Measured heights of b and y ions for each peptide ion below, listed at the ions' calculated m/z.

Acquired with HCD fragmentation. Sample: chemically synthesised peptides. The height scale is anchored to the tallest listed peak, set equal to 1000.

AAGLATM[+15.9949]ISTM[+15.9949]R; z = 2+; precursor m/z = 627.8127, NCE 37
143.081; 414 = b2
175.119; 165 = y1
200.103; 1000 = b3
313.187; 233 = b4
322.154; 37 = y2
384.224; 20 = b5
385.680; 19 = y6++
423.202; 88 = y3
436.204; 20 = y7++
510.234; 361 = y4
623.318; 341 = y5
770.354; 121 = y6
871.401; 178 = y7
942.438; 166 = y8

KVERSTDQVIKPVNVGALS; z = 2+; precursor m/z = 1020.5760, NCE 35
219.134; 37 = y2
513.314; 54 = b4
522.278; 226 = b9++
578.820; 128 = b10++
600.346; 41 = b5
642.867; 88 = b11++
691.394; 193 = b12++
701.394; 41 = b6
740.928; 125 = b13++
756.425; 198 = y8
797.949; 102 = b14++
816.421; 1000 = b7
847.483; 112 = b15++
884.520; 119 = y9
911.513; 109 = b17++
944.480; 247 = b8
968.055; 56 = b18++
1043.548; 405 = b9
1156.632; 670 = b10
1284.727; 745 = b11
1480.848; 42 = b13

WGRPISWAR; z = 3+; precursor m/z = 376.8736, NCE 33
175.119; 242 = y1
246.156; 114 = y2
249.135; 3 = b4++
260.137; 2 = y4++
349.193; 4 = b6++
365.206; 97 = y6++
400.209; 10 = b3
432.235; 98 = y3
443.256; 26 = y7++
471.767; 1000 = y8++
497.262; 5 = b4
519.267; 259 = y4
610.346; 4 = b5
632.352; 57 = y5
697.378; 43 = b6
729.404; 361 = y6

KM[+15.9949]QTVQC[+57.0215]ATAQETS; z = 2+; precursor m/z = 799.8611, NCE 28
106.050; 252 = y1
207.098; 945 = y2
276.138; 214 = b2
336.140; 280 = y3
404.196; 239 = b3
446.704; 161 = b7++
464.199; 377 = y4
482.223; 71 = b8++
505.244; 350 = b4
532.747; 427 = b9++
535.236; 171 = y5
568.265; 310 = b10++
604.312; 959 = b5
632.295; 183 = b11++
636.284; 132 = y6
696.816; 659 = b12++
707.321; 152 = y7
732.371; 793 = b6
747.340; 111 = b13++
867.351; 72 = y8
892.402; 310 = b7
963.439; 841 = b8
995.410; 178 = y9
1064.486; 744 = b9
1135.523; 1000 = b10
1263.582; 424 = b11
1392.625; 228 = b12

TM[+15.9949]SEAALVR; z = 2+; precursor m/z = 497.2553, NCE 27
175.119; 53 = y1
249.090; 227 = b2
274.187; 36 = y2
336.122; 46 = b3
373.214; 3 = y7++
387.271; 42 = y3
446.731; 71 = y8++
458.309; 99 = y4
465.165; 16 = b4
529.346; 205 = y5
536.202; 6 = b5
658.388; 140 = y6
720.323; 6 = b7
745.420; 1000 = y7
819.392; 3 = b8
892.456; 20 = y8

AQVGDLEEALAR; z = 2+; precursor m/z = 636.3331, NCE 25
175.119; 30 = y1
200.103; 1000 = b2
246.156; 64 = y2
299.171; 210 = b3
356.193; 26 = b4
359.240; 40 = y3
401.227; 2 = y7++
430.277; 59 = y4
458.740; 2 = y8++
471.220; 35 = b5
487.251; 2 = y9++
536.785; 175 = y10++
559.320; 101 = y5
584.304; 28 = b6
600.815; 35 = y11++
688.362; 166 = y6
713.346; 16 = b7
801.446; 110 = y7
842.389; 9 = b8
913.426; 9 = b9
916.473; 89 = y8
973.495; 589 = y9
1026.510; 9 = b10
1072.563; 574 = y10
1097.547; 3 = b11

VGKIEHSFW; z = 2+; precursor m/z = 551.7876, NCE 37
157.097; 135 = b2
205.097; 1000 = y1
285.192; 93 = b3
332.692; 316 = b6++
352.166; 265 = y2
376.208; 237 = b7++
398.276; 189 = b4
473.743; 31 = y7++
502.253; 93 = y8++
527.319; 127 = b5
576.257; 279 = y4
664.378; 213 = b6
705.299; 91 = y5
751.410; 186 = b7
818.383; 162 = y6
898.478; 74 = b8
946.478; 60 = y7
1003.500; 190 = y8

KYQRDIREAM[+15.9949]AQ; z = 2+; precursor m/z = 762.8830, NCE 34
147.076; 290 = y1
218.114; 134 = y2
480.772; 122 = b7++
545.294; 274 = b8++
580.812; 141 = b9++
617.304; 87 = y10++
689.848; 202 = b11++
691.352; 1000 = b5
698.836; 244 = y11++
834.414; 375 = y7

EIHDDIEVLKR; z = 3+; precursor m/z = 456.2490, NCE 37
152.111; 5 = y2++
175.119; 751 = y1
208.653; 73 = y3++
243.134; 52 = b2
258.187; 85 = y4++
303.214; 479 = y2
305.627; 11 = b5++
322.708; 21 = y5++
379.250; 39 = y6++
380.193; 141 = b3
416.298; 1000 = y3
436.764; 17 = y7++
494.277; 33 = y8++
495.220; 50 = b4
515.366; 767 = y4
562.807; 157 = y9++
610.247; 546 = b5
644.409; 426 = y5
723.331; 123 = b6
757.493; 89 = y6
852.373; 52 = b7
872.520; 103 = y7
987.547; 157 = y8